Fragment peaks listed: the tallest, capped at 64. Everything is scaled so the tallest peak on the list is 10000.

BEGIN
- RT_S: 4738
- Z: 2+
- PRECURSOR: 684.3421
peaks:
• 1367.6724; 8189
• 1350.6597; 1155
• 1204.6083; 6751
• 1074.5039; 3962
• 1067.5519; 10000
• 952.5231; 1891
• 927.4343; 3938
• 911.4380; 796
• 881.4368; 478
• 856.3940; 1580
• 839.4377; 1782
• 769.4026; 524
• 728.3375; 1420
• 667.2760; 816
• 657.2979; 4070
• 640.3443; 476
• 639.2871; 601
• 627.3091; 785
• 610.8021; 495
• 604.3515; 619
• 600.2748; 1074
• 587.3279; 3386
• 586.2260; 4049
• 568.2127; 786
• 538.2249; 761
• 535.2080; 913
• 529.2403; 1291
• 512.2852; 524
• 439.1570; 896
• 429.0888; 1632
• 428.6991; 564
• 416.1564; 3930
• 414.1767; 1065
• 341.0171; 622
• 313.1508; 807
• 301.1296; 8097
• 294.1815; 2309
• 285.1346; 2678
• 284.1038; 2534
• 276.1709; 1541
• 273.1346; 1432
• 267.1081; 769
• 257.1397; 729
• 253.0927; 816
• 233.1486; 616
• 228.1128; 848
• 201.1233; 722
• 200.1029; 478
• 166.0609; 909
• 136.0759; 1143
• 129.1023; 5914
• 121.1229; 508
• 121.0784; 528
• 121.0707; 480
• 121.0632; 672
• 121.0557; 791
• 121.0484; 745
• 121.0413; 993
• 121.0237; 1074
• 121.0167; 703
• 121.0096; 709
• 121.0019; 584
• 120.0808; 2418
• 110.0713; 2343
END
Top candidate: YHDIAQQAFKF - very high
Formula: C65H90N16O17
Theoretical neutral mass: 1366.6670 Da
Error: +1.9 ppm
Bonds covered: 9 of 10
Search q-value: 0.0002
Species: Homo sapiens
Neutral mass: 1366.670 Da
Residues the ladder does not order: K10-F11
Fragment matches:
294.1815  y2
512.2852  y4
640.3443  y5
839.4377  y7
952.5231  y8
1067.5519  y9
1204.6083  y10
301.1296  b2
416.1564  b3
529.2403  b4
600.2748  b5
728.3375  b6
856.3940  b7
428.6991  b7++
927.4343  b8
1074.5039  b9
276.1709  y2-H2O
273.1346  a2
1367.6724  precursor
200.1029  int AQ
253.0927  int HD
110.0713  imm H
120.0808  imm F
136.0759  imm Y

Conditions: The specimen is from Homo sapiens. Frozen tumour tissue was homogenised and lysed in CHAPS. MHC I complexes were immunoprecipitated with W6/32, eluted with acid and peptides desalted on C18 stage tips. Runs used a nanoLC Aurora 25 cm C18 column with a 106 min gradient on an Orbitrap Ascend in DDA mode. Recorded for this sample: material: primary tumor tissue (colon); clinical group: colorectal adenocarcinoma; extract: HLA class I peptides (W6/32 immunoprecipitation). No enzymatic digestion preceded the measurement of these peptides. Spectra from Orbitrap Ascend.